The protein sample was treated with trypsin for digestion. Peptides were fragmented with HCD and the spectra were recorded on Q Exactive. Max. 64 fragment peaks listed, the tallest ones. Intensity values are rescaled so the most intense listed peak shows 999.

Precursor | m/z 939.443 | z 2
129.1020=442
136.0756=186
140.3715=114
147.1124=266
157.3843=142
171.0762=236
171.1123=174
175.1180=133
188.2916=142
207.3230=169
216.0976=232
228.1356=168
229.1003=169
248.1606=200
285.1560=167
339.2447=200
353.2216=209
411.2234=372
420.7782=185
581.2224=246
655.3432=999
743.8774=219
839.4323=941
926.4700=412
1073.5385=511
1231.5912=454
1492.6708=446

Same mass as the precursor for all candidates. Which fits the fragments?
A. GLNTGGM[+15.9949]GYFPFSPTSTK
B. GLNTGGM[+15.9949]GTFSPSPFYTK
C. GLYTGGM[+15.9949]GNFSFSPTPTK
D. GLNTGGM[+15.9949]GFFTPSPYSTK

B
Compare the matched b and y ions: 6 for A, 11 for B, 3 for C and 6 for D.

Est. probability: 0.99
Peaks accounted for:
ion	m/z
y_1	147.1124
y_2	248.1606
y_3	411.2234
y_5	655.3432
y_7	839.4323
y_8	926.4700
y_9	1073.5385
y_11	1231.5912
y_14	1492.6708
b_2	171.1123
b_3	285.1560
y_1-H2O	129.1020
int. NT	216.0976
int. LN	228.1356
Imm-Y	136.0756